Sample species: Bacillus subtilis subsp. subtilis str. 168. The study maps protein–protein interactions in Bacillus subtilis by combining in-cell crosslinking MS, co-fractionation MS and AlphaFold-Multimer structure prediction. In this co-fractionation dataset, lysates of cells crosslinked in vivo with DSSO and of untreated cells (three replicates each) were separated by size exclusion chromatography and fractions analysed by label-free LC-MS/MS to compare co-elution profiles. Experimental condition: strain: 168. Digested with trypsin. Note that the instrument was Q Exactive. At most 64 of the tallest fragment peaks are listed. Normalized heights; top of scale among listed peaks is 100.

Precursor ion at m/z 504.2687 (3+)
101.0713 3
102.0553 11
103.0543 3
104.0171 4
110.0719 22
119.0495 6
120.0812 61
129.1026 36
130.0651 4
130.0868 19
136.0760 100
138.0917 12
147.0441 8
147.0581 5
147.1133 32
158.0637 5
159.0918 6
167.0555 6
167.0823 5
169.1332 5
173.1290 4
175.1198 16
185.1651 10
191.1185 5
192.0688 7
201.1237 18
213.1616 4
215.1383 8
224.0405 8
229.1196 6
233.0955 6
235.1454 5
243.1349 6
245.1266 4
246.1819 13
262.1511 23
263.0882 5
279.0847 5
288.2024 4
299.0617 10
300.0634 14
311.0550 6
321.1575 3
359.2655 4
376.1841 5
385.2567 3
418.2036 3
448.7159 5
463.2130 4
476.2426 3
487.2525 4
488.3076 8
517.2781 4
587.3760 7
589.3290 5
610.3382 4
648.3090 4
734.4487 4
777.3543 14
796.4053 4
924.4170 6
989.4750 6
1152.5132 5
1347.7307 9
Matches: {"YQRAEEFVEIVK": "confident, 99%"}
Mods: none | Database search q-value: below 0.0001 | From protein: N-acetyl-S-(2-succino)cysteine monooxygenase (scmK, P54950) | Organism: Bacillus subtilis
Explained peaks: 101.0713: immonium Q | 102.0553: immonium E | 120.0812: immonium F | 129.1026: y(1)-H2O | 130.0868: y(1)-NH3 | 136.0760: immonium Y | 147.1133: y(1) | 185.1651: int. IV-CO | 201.1237: int. VE-CO | 213.1616: int. IV | 215.1383: int. EI-CO | 229.1196: int. VE | 243.1349: int. EI | 246.1819: y(2) | 359.2655: y(3) | 376.1841: int. EFV | 488.3076: y(4) | 587.3760: y(5) | 610.3382: y(10)++ | 648.3090: b(5) | 734.4487: y(6) | 777.3543: b(6) | 924.4170: b(7) | 1347.7307: y(11)